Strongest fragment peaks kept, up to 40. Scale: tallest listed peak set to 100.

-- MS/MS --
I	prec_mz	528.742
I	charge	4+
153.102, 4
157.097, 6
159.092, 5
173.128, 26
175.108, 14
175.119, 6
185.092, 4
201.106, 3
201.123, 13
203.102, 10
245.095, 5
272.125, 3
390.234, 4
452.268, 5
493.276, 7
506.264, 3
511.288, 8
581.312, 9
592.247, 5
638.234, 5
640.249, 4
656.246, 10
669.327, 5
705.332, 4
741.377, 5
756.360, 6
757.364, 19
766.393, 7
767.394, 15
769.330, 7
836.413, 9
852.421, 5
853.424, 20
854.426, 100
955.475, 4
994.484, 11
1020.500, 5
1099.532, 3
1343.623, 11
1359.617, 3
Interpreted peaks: 741.377: y7 | 1099.532: y10 | 1343.623: y12 | 757.364: y14++ | 656.246: b7 | 769.330: b8 | 592.247: b7-CH4SO | 638.234: b7-H2O | 705.332: b8-CH4SO | 159.092: imm(W)
Interpretation: EGHM(ox)AGGIPM(ox)WTAPTHAGMK
Conf.: 80%
Alternative assignments: EGHM(ox)AGGIPMWTAPTHAGM(ox)K, 10%
Localization is not certain.
Taxon: Nitrososphaera viennensis
Neutral mass: 2110.939 Da

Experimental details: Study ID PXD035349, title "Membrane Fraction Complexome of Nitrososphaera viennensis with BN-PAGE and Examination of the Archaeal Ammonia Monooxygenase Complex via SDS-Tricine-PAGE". The specimen is from Nitrososphaera viennensis EN76. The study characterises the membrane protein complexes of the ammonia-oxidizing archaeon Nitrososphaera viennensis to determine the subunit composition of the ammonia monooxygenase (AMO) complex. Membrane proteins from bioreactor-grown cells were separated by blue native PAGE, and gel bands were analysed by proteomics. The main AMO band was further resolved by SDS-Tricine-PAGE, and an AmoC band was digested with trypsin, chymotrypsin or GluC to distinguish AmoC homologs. Sample details: strain: EN76; material: membrane fraction; medium: freshwater medium with ammonium chloride and pyruvate; setting: continuous bioreactor culture; extract: n-dodecyl-beta-D-maltoside solubilised membrane proteins, gel bands. Protease used: trypsin. Note that the instrument was Q Exactive HF. Fragment peaks have been charge-reduced to 1+ wherever their charge could be determined.